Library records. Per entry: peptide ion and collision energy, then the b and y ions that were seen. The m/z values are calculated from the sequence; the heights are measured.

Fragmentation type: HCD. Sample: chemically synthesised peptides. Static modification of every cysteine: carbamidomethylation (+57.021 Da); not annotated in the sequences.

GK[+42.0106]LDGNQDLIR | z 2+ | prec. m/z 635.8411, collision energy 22
175.119=19 <y1>
228.134=100 <b2>
288.203=12 <y2>
341.218=41 <b3>
401.287=6 <y3>
456.245=12 <b4>
513.267=4 <b5>
516.314=9 <y4>
522.278=15 <y9^2+>
607.330=7 <y10^2+>
644.373=9 <y5>
755.368=2 <b7>
758.416=6 <y6>
815.437=29 <y7>
870.395=3 <b8>
930.464=79 <y8>
983.479=3 <b9>
1043.548=83 <y9>
1096.563=7 <b10>

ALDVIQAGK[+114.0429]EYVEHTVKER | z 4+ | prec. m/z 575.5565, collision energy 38
175.119=58 <y1>
185.128=67 <b2>
300.155=55 <b3>
304.162=18 <y2>
316.690=4 <y5^2+>
385.219=24 <y6^2+>
399.224=8 <b4>
432.257=35 <y3>
449.741=8 <y7^2+>
499.275=14 <y8^2+>
511.267=10 <y11^3+>
531.325=26 <y4>
580.807=26 <y9^2+>
623.323=4 <b16^3+>
632.373=60 <y5>
634.334=4 <y15^3+>
645.328=29 <y10^2+>
766.397=26 <y11^2+>
769.432=64 <y6>
794.908=56 <y12^2+>
830.426=100 <y13^2+>
894.455=23 <y14^2+>
898.474=69 <y7>
950.997=12 <y15^2+>
997.543=36 <y8>
1000.532=4 <y16^2+>
1160.606=38 <y9>
1289.648=41 <y10>
1588.808=6 <y12>

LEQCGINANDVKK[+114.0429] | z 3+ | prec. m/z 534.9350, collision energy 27
243.134=77 <b2>
261.156=30 <y1>
302.177=4 <y4^2+>
359.198=10 <y5^2+>
371.193=30 <b3>
389.251=43 <y2>
394.717=11 <y6^2+>
451.738=28 <y7^2+>
488.319=46 <y3>
508.280=6 <y8^2+>
531.223=17 <b4>
536.791=10 <y9^2+>
588.245=71 <b5>
603.346=65 <y4>
616.806=26 <y10^2+>
671.825=35 <b12^2+>
680.836=30 <y11^2+>
701.329=49 <b6>
717.389=100 <y5>
788.426=64 <y6>
815.372=29 <b7>
886.409=19 <b8>
902.469=52 <y7>
1015.553=6 <y8>
1072.575=6 <y9>

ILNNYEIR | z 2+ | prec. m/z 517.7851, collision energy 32
175.119=17 <y1>
227.175=18 <b2>
288.203=14 <y2>
341.218=2 <b3>
417.246=7 <y3>
580.309=11 <y4>
694.352=17 <y5>
808.395=100 <y6>
921.479=28 <y7>

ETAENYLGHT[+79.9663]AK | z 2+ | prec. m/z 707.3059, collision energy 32
147.113=31 <y1>
218.150=37 <y2>
231.098=34 <b2>
302.135=19 <b3>
399.164=15 <y3>
431.177=12 <b4>
492.221=8 <y8^2+>
536.223=13 <y4>
545.220=9 <b5>
556.742=14 <y9^2+>
592.261=21 <y10^2+>
593.244=100 <y5>
642.785=16 <y11^2+>
706.328=76 <y6>
708.284=10 <b6>
821.368=6 <b7>
869.392=59 <y7>
983.435=60 <y8>
1112.477=17 <y9>
1183.514=23 <y10>

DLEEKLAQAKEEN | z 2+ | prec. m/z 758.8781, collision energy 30
133.061=43 <y1>
229.118=96 <b2>
358.161=81 <b3>
487.203=35 <b4>
519.241=43 <y4>
580.301=22 <y10^2+>
590.278=57 <y5>
628.330=65 <b11^2+>
644.823=59 <y11^2+>
692.851=100 <b12^2+>
718.337=35 <y6>
728.383=78 <b6>
789.374=67 <y7>
799.420=54 <b7>
902.458=87 <y8>
998.515=46 <b9>
1030.553=35 <y9>

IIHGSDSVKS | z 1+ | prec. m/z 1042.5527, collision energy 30
234.145=11 <y2>
364.234=51 <b3>
420.245=9 <y4>
421.256=10 <b4>
508.288=17 <b5>
622.304=13 <y6>
623.315=54 <b6>
679.326=55 <y7>
710.347=45 <b7>
809.415=51 <b8>
816.385=100 <y8>
929.469=12 <y9>
937.510=62 <b9>

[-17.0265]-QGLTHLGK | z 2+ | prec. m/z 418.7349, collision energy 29
147.113=35 <y1>
169.061=6 <b2>
204.134=100 <y2>
227.642=8 <y4^2+>
278.166=36 <y5^2+>
282.145=14 <b3>
317.218=84 <y3>
334.708=14 <y6^2+>
363.219=11 <y7^2+>
383.193=23 <b4>
454.277=75 <y4>
520.251=82 <b5>
555.325=52 <y5>
633.336=28 <b6>
668.409=4 <y6>
690.357=29 <b7>
725.430=1 <y7>

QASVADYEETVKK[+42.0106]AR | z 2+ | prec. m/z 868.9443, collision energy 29
175.119=17 <y1>
200.103=61 <b2>
246.156=23 <y2>
287.135=29 <b3>
386.203=7 <b4>
416.262=35 <y3>
457.241=9 <b5>
544.357=42 <y4>
572.267=23 <b6>
583.314=26 <y9^2+>
643.425=15 <y5>
676.346=24 <y11^2+>
725.880=15 <y12^2+>
744.473=36 <y6>
769.396=32 <y13^2+>
804.915=9 <y14^2+>
873.515=48 <y7>
1002.558=61 <y8>
1165.621=66 <y9>
1280.648=68 <y10>
1351.685=100 <y11>
1450.754=6 <y12>
1537.786=28 <y13>

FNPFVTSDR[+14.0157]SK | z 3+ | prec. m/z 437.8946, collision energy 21
262.119=15 <b2>
354.188=2 <y6^2+>
403.722=2 <y7^2+>
477.256=4 <y8^2+>
525.783=100 <y9^2+>
582.804=8 <y10^2+>
606.321=1 <y5>
707.368=4 <y6>
806.437=4 <y7>